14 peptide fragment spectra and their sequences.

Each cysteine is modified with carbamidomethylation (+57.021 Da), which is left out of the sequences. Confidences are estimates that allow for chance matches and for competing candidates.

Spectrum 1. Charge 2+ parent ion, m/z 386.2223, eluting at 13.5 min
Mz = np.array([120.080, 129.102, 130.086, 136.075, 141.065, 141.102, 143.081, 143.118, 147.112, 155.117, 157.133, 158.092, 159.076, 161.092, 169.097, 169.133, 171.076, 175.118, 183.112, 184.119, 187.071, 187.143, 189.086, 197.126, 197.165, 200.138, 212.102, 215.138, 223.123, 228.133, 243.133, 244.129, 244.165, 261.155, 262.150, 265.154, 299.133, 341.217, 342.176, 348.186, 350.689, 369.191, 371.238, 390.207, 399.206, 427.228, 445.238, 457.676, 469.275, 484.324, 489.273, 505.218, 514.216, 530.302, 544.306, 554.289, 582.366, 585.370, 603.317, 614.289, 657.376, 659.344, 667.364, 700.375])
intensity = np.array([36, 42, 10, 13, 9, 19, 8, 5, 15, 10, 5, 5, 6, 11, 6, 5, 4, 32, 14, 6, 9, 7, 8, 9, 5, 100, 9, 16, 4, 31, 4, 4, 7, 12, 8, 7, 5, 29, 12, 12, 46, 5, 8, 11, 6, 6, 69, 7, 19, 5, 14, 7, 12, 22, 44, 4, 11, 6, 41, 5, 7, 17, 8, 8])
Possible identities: {"NIVPSNK": "confident"}
Intensity explained: 37%
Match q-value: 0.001
Protein: Hypersensitive to pore-forming toxin protein 40 (hpo-40, Q23647)
Peak identities:
y1-H2O 129.102
y1-NH3 130.086
y1 147.112
a2 200.138
y4²⁺ 223.123
b2 228.133
y2-NH3 244.129
y2 261.155
int PSN 299.133
y3 348.186
y4-H2O 427.228
y4 445.238
y5 544.306

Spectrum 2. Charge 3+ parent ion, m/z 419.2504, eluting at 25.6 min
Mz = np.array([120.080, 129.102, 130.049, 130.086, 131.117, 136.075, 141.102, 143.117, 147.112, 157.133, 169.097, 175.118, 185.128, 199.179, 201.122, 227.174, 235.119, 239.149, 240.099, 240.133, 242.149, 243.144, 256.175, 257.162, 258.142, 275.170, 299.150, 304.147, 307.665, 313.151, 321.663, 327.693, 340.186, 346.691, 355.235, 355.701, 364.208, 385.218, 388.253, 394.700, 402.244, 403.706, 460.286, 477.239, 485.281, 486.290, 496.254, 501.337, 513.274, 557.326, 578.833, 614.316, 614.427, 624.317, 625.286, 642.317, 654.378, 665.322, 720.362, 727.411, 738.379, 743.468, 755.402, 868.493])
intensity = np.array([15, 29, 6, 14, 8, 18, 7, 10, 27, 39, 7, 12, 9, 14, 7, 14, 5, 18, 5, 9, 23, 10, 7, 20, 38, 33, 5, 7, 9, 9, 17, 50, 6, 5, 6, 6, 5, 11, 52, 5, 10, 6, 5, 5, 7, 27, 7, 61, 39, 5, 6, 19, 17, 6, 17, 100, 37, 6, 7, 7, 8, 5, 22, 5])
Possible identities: {"VREQELLLQK": "confident"}
Intensity explained: 61%
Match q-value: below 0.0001
Protein: GYF domain-containing protein gyf-1 (gyf-1, Q09237)
Peak identities:
b2-NH3²⁺ 120.080
y1-H2O 129.102
y1-NH3 130.086
y1 147.112
int LL-CO 199.179
int LL 227.174
b2-NH3 239.149
int LQ 242.149
b2 256.175
y2-NH3 258.142
y2 275.170
b5-NH3²⁺ 313.151
b5²⁺ 321.663
int LLQ 355.235
b3 385.218
y3 388.253
a4 485.281
b4-NH3 496.254
y4 501.337
b4 513.274
y9²⁺ 578.833
y5 614.427
b5-NH3 625.286
b5 642.317
a6 727.411
b6-NH3 738.379
y6 743.468
b6 755.402
b7 868.493

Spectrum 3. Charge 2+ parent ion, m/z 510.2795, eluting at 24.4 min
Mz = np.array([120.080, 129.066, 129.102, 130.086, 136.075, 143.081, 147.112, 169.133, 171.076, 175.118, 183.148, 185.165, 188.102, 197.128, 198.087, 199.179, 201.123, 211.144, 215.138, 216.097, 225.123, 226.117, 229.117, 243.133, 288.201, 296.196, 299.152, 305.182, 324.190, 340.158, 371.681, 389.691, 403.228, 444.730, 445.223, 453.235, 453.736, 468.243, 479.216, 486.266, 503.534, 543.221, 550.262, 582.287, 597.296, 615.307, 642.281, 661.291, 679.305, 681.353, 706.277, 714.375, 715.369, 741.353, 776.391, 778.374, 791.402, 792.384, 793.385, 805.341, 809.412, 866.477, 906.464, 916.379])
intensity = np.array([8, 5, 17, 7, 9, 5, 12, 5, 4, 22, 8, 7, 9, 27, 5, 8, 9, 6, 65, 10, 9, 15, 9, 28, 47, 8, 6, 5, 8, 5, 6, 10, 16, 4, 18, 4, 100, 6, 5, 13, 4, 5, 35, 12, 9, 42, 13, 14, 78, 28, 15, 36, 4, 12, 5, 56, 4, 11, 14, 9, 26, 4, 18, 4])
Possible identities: {"LPQVNYGTK": "confident"}
Intensity explained: 29%
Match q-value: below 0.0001
Protein: ATP-dependent RNA helicase A (rha-1, Q22307)
Peak identities:
y1-H2O 129.102
y1-NH3 130.086
Y immonium 136.075
y1 147.112
a2 183.148
b2 211.144
y3 305.182
y8-H2O²⁺ 444.730
y8-NH3²⁺ 445.223
y8²⁺ 453.736
y4 468.243
y5 582.287
y6 681.353
b6 715.369
y7-H2O 791.402
y7-NH3 792.384
y7 809.412
y8 906.464

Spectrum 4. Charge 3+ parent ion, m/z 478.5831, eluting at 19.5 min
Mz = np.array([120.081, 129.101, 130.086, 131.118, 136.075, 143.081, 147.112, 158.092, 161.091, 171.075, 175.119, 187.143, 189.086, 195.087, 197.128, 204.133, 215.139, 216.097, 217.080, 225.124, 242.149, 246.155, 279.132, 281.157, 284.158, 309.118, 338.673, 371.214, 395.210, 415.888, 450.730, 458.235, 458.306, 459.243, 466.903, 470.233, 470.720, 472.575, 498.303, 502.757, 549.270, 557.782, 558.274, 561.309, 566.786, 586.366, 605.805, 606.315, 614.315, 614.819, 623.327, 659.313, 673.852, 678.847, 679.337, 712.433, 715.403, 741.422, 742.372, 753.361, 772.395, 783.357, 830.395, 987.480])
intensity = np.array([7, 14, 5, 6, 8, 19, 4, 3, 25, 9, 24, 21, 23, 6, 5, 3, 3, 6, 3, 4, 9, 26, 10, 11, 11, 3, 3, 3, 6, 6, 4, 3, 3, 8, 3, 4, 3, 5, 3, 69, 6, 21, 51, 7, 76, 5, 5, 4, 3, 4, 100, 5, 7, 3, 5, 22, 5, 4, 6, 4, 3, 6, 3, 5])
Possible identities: {"STLQSQLDETRR": "confident"}
Intensity explained: 71%
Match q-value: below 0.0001
Protein: Myosin-3 (myo-3, P12844)
Peak identities:
y1-NH3 158.092
a2 161.091
b2-H2O 171.075
y1 175.119
int TL-CO 187.143
b2 189.086
int TL-H2O 197.128
int TL 215.139
int QS 216.097
int LQ 242.149
y4²⁺ 281.157
b3-H2O 284.158
y5²⁺ 338.673
y6²⁺ 395.210
y10³⁺ 415.888
y7-NH3²⁺ 450.730
y7²⁺ 459.243
p-H2O³⁺ 472.575
y8²⁺ 502.757
y9-H2O²⁺ 557.782
y9-NH3²⁺ 558.274
y4 561.309
y9²⁺ 566.786
y10-NH3²⁺ 614.819
y10²⁺ 623.327
y5-NH3 659.313
y11²⁺ 673.852
y6-NH3 772.395
y8-NH3 987.480

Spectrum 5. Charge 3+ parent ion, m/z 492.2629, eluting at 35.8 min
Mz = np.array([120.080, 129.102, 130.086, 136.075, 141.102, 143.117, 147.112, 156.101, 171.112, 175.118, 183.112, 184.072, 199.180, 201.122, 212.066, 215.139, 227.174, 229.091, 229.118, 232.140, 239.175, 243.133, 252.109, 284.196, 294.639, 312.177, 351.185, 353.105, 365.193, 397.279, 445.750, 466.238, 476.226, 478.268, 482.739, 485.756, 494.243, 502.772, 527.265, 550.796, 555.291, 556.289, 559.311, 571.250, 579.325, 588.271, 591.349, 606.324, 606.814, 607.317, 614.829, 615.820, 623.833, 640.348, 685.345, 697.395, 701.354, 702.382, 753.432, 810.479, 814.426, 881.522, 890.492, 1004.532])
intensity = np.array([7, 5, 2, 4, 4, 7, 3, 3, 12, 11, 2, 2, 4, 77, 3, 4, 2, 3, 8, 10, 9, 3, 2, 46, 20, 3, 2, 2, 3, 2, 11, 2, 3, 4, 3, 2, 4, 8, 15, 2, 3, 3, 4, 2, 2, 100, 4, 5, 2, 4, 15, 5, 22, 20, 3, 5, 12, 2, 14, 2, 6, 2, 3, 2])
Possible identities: {"DIELNHLISQHR": "confident"}
Intensity explained: 39%
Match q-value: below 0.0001
Protein: legumain (lgmn-1, G5EBF4)
Peak identities:
y1 175.118
a2 201.122
b2 229.118
y2 312.177
int LNH 365.193
y7²⁺ 445.750
int ISQH 466.238
y8²⁺ 502.772
y4 527.265
y9-NH3²⁺ 550.796
y9²⁺ 559.311
y10-H2O²⁺ 614.829
y10²⁺ 623.833
y5 640.348
y6 753.432
y7 890.492
y8 1004.532

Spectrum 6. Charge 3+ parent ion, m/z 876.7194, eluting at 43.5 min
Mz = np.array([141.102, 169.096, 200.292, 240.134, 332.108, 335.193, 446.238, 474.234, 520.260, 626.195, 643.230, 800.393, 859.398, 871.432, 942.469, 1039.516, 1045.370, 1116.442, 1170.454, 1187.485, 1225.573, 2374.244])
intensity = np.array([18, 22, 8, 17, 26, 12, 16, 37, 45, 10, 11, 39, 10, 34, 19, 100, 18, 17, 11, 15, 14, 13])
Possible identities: {"APTGFPSDNNDASEDAPAAGGFGFSTK": "fairly confident"}
Intensity explained: 88%
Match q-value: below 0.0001
Protein: DEAD-box ATP-dependent RNA helicase rde-12 (rde-12, P90897)
Peak identities:
a2 141.102
b2 169.096
int APA 240.134
int SED 332.108
y3 335.193
a5 446.238
b5 474.234
y11²⁺ 520.260
int PSDNND 643.230
y8 800.393
y9 871.432
y10 942.469
y11 1039.516
b11 1116.442
b12-NH3 1170.454
b12 1187.485
y13 1225.573

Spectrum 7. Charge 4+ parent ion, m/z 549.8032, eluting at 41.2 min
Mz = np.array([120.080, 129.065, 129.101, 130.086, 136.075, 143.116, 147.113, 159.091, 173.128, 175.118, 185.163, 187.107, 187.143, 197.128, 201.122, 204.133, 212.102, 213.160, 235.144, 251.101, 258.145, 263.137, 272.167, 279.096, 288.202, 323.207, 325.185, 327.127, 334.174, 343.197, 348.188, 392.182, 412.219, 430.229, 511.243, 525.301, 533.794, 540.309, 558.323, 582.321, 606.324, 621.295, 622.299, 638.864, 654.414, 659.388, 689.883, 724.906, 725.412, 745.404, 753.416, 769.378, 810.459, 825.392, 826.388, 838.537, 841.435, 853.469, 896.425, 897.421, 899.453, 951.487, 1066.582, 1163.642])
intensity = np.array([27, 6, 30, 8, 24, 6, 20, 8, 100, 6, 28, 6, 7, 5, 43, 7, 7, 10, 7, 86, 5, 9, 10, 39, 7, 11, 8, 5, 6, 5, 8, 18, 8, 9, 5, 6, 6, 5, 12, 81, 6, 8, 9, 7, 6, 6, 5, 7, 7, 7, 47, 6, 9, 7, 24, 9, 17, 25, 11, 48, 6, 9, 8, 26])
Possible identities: {"DYLVSLGATLPPKPADKPEGK": "confident"}
Intensity explained: 70%
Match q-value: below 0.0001
Protein: STI1 domain-containing protein (hip-1, G5EE04)
Peak identities:
int GA 129.065
y1-H2O 129.101
y1-NH3 130.086
Y immonium 136.075
y1 147.113
int SL-CO 173.128
int LV-CO 185.163
y2-NH3 187.107
int SL 201.122
y2 204.133
int LV 213.160
a2 251.101
int SLG 258.145
b2 279.096
int PPK 323.207
int LGAT 343.197
b3 392.182
y4-H2O 412.219
y4 430.229
y10²⁺ 533.794
y16³⁺ 540.309
y5 558.323
y11²⁺ 582.321
int PPKPAD 606.324
y12²⁺ 638.864
y14²⁺ 724.906
y14²⁺ iso1 725.412
y15²⁺ 753.416
y8 841.435
y17²⁺ 853.469
y10 1066.582
y11 1163.642

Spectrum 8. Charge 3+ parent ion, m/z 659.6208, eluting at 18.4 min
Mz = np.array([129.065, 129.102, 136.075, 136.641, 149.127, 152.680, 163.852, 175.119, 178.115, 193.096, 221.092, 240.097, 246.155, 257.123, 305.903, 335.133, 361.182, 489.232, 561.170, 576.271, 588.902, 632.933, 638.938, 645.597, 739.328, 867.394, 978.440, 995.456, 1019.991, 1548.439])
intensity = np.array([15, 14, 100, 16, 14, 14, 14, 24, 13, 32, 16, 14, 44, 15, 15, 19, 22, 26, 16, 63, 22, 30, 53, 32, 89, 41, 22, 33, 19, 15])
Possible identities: {"GYNQGGGGYQQQYSQDAR": "confident"}
Intensity explained: 58%
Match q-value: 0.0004
Protein: Piwi-like protein ergo-1 (ergo-1, O61931)
Peak identities:
Y immonium 136.075
y1 175.119
a2 193.096
b2 221.092
y2 246.155
int QQ 257.123
b3 335.133
y3 361.182
y5 576.271
y6 739.328
y7 867.394
y8 995.456

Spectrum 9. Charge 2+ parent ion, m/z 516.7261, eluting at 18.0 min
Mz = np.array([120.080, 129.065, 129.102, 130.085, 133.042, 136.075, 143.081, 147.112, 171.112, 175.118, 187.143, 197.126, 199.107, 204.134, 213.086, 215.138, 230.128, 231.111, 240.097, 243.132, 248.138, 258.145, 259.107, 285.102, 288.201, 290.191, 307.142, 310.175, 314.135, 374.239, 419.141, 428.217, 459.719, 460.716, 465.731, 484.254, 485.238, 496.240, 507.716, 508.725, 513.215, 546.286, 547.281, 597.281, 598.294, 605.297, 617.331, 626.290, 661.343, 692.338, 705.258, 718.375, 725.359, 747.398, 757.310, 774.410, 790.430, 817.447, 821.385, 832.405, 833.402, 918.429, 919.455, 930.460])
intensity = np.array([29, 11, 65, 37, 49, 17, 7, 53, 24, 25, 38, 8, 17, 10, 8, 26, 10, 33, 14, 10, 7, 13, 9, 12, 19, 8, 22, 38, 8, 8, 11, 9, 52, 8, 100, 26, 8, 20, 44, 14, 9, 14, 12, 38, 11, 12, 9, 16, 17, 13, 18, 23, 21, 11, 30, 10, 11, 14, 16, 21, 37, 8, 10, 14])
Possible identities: {"QFCTGEYK": "confident"}
Intensity explained: 35%
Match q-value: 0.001
Protein: Peptidyl-prolyl cis-trans isomerase 11 (cyn-11, P52018)
Peak identities:
F immonium 120.080
y1-H2O 129.102
y1-NH3 130.085
C(cam) immonium 133.042
Y immonium 136.075
y1 147.112
a2 248.138
b2-NH3 259.107
y2 310.175
b3-NH3 419.141
y4 496.240
p-H2O²⁺ 507.716
y5 597.281
b6-H2O 705.258
y6 757.310

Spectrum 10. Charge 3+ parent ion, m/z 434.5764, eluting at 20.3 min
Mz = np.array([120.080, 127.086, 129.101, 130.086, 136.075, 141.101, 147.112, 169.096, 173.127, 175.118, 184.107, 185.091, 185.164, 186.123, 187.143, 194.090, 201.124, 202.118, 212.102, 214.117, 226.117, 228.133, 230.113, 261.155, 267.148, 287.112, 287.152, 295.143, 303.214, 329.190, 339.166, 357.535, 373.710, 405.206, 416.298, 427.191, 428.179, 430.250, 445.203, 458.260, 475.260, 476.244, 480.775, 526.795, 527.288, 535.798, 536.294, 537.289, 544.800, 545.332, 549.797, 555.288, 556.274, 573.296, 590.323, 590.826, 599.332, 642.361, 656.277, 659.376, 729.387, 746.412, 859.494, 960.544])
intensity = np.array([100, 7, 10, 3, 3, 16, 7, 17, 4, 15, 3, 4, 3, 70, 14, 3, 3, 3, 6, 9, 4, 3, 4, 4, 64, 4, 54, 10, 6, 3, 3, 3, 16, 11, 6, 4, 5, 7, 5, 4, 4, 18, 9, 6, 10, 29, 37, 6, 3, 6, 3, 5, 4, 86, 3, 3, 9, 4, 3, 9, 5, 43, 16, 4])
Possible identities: {"NVQTISNEIKR": "confident"}
Intensity explained: 35%
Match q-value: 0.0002
Protein: ATP synthase F(0) complex subunit B1, mitochondrial (asb-1, Q20053)
Peak identities:
y1 175.118
a2 186.123
b2 214.117
y2 303.214
y6²⁺ 373.710
y3 416.298
y7²⁺ 430.250
y8²⁺ 480.775
y9-H2O²⁺ 535.798
y9-NH3²⁺ 536.294
y9²⁺ 544.800
y4 545.332
y5-NH3 642.361
y5 659.376
y6-NH3 729.387
y6 746.412
y7 859.494
y8 960.544

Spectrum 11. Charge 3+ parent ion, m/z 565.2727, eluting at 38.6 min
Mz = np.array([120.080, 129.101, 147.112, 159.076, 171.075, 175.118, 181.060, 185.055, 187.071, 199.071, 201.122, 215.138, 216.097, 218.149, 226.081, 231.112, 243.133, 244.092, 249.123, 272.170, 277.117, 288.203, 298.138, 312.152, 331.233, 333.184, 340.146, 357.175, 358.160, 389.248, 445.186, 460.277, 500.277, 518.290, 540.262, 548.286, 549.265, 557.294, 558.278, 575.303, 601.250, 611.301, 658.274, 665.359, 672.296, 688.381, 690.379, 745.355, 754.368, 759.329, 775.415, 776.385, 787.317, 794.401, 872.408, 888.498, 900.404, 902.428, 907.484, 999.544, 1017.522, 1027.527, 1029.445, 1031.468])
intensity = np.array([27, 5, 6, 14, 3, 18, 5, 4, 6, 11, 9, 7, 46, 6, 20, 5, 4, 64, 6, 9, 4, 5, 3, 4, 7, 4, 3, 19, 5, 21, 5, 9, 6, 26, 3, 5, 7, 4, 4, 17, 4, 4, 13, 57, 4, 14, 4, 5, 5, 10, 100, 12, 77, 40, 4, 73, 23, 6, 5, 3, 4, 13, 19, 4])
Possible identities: {"DAARDEEIEFETLR": "confident"}
Intensity explained: 44%
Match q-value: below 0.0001
Protein: SH3 domain-containing protein (pix-1, Q21430)
Peak identities:
F immonium 120.080
a2 159.076
y1 175.118
b2 187.071
int TL 215.138
int EI 243.133
int EF-CO 249.123
int EF 277.117
y2 288.203
y5²⁺ 333.184
y3 389.248
y4-H2O 500.277
y4 518.290
b6 658.274
y5 665.359
y12-H2O²⁺ 745.355
y12²⁺ 754.368
a7 759.329
y6-H2O 776.385
b7 787.317
y6 794.401
a8 872.408
b8 900.404
y7 907.484
b9 1029.445

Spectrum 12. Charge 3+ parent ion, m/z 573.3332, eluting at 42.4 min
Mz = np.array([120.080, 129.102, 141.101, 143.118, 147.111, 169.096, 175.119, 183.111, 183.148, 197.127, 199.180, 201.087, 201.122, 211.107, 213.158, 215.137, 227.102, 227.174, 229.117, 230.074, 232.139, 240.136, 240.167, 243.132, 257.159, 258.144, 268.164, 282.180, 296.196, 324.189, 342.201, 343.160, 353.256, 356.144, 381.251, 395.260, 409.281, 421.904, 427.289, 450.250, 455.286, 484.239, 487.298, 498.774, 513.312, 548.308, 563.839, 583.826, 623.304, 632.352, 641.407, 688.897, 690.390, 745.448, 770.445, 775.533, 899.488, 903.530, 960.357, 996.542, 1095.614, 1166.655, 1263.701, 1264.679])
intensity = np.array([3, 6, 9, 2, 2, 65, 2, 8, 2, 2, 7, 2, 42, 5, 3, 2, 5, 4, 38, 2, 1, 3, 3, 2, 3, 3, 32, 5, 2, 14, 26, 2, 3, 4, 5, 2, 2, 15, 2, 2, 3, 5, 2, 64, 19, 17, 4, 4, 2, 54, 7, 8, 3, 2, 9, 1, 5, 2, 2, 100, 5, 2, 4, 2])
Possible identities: {"EVLLPAVPEEKPALGR": "confident"}
Intensity explained: 89%
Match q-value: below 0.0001
Protein: ArgoN domain-containing protein (CELE_Y66D12A.19, Q95PZ6)
Peak identities:
int PA-CO 141.101
int PA 169.096
y1 175.119
int VP 197.127
int LL-CO 199.180
a2 201.122
b2-H2O 211.107
int VL 213.158
int PE 227.102
int LL 227.174
b2 229.117
y2 232.139
y5²⁺ 257.159
int EK 258.144
int PAV 268.164
int LPA 282.180
b3-H2O 324.189
b3 342.201
int PEE 356.144
int LPAV 381.251
int LLPA 395.260
a4 427.289
y8²⁺ 450.250
b4 455.286
int PEEK 484.239
y9²⁺ 498.774
y5 513.312
y10²⁺ 548.308
y11²⁺ 583.826
int PAVPEE 623.304
y12²⁺ 632.352
y6 641.407
y13²⁺ 688.897
y7 770.445
y8 899.488
y9 996.542
y10 1095.614
y11 1166.655
y12 1263.701

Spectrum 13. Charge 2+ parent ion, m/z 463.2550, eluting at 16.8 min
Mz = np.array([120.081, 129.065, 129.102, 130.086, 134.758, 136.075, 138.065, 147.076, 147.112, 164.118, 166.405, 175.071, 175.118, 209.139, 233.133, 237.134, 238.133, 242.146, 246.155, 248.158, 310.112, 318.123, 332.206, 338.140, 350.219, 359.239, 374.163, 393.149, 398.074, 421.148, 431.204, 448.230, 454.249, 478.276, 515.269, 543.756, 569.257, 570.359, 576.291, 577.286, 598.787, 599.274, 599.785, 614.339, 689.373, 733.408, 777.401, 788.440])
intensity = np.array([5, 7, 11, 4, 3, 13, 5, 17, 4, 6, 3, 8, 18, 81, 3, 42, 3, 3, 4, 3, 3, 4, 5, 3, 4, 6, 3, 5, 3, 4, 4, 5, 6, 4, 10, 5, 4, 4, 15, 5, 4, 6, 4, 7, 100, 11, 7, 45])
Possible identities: {"HVIQICR": "confident"}
Intensity explained: 63%
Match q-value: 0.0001
Protein: Enoyl-[acyl-carrier-protein] reductase, mitochondrial (W09H1.5, O45903)
Peak identities:
y1 175.118
a2 209.139
b2 237.134
y2-NH3 318.123
b3-H2O 332.206
b3 350.219
y3-NH3 431.204
y3 448.230
p-H2O²⁺ 454.249
b4 478.276
y4 576.291
y5 689.373
y6 788.440

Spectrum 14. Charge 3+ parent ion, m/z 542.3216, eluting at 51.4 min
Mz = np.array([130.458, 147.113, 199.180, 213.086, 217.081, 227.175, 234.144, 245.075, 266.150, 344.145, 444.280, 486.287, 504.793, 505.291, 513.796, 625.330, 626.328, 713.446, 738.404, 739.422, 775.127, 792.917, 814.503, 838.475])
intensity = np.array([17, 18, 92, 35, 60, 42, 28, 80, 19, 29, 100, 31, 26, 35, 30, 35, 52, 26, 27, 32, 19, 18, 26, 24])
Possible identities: {"LILTSAPDTGLVPLSK": "fairly confident"}
Intensity explained: 57%
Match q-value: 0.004
Protein: Isochorismatase domain-containing protein 1 (marb-1, Q20062)
Peak identities:
y1 147.113
a2 199.180
int PD 213.086
int DT 217.081
b2 227.175
y2 234.144
y4 444.280
y10-H2O²⁺ 504.793
y10-NH3²⁺ 505.291
y10²⁺ 513.796
y7 713.446
y8 814.503

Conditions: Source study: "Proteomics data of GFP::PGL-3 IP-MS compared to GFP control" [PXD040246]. This sample is of Caenorhabditis elegans origin. The sample: material: embryos; treatment: heat stress (26 °C); extract: GFP-Trap immunoprecipitation. Proteolysis: trypsin. Mass spectrometer: Orbitrap Exploris 480. Fragmentation method: HCD.